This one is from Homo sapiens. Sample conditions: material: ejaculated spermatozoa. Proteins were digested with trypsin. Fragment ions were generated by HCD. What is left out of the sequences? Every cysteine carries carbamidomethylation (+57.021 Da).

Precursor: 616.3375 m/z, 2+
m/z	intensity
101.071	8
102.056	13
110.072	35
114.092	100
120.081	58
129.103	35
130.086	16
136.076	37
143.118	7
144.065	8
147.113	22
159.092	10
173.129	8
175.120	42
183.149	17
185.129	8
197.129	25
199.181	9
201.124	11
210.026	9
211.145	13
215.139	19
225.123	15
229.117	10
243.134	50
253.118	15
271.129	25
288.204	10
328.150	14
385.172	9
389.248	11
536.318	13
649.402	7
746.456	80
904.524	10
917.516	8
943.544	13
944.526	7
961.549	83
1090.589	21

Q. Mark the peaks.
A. y1 at 175.120; y2 at 288.204; y3 at 389.248; y4 at 536.318; y5 at 649.402; y6 at 746.456; y8 at 904.524; y9 at 961.549; y10 at 1090.589; b2 at 271.129; b3 at 328.150; b4 at 385.172; y9-H2O at 943.544; y9-NH3 at 944.526; b2-H2O at 253.118; a1 at 114.092; a2 at 243.134; int. PL-CO at 183.149; int. TL-H2O at 197.129; int. PL at 211.145; int. TL at 215.139; Imm-E at 102.056; Imm-F at 120.081

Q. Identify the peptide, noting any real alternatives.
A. [Acetyl]-VEGGTPLFTLR (99%)

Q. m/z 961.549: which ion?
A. m/z 961.549 is assigned as y9, that is, the last 9 residues (GGTPLFTLR), charge 1+.

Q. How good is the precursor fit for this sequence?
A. Since the calculated m/z is 616.3377, the error works out to -0.3 ppm.